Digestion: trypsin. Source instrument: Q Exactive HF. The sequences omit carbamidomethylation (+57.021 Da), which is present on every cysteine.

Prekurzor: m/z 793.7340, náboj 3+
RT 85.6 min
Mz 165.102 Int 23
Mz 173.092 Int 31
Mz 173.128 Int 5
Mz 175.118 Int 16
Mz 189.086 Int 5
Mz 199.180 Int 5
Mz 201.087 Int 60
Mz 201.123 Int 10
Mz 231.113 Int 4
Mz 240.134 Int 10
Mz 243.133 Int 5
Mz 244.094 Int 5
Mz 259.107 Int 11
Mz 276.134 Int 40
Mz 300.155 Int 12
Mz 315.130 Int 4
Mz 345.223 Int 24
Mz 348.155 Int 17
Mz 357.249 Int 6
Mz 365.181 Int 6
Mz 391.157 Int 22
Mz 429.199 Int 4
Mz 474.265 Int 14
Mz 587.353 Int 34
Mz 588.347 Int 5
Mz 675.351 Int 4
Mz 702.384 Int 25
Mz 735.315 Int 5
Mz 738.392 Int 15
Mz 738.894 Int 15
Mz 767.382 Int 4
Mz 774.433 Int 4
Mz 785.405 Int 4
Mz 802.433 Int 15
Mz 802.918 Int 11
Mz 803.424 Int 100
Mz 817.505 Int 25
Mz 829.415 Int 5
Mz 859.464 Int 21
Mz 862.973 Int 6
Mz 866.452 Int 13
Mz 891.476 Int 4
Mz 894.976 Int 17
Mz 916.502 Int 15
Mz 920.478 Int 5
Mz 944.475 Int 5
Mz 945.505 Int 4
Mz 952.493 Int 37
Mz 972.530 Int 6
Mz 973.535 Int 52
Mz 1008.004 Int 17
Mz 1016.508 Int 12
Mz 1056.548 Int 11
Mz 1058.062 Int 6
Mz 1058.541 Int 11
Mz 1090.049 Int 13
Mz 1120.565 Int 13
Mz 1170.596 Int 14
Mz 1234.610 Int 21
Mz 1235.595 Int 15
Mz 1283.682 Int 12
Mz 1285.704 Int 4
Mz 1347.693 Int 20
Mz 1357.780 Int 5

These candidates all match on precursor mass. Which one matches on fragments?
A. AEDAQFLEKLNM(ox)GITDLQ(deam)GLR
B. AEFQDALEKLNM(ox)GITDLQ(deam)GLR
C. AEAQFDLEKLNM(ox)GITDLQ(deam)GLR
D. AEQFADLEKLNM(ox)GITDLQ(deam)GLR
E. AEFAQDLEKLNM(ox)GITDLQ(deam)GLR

B. Matched b and y ions per candidate: 16 for A, 20 for B, 16 for C, 17 for D and 18 for E.

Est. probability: 0.99
Peak labels:
173.09 a2
175.12 y1
201.09 b2
243.13 int(LE)
244.09 int(QD)
276.13 int(FQ)
300.16 int(DAL)
315.13 int(QDA)
345.22 y3
348.16 b3
429.20 int(DALE)
474.27 y4
587.35 y5
702.38 y6
738.39 y13++
738.89 y13++ isotope
785.41 y7-H2O
802.92 y14++
803.42 y7
859.46 y15++
862.97 y16-CH4SO++
894.98 y16++
916.50 y8
944.48 b17-H2O++
952.49 y17++
973.54 y9
1008.00 y18-NH3++
1016.51 y18++
1058.06 y19-CH4SO++
1090.05 y19++
1120.57 y10
1234.61 y11
1347.69 y12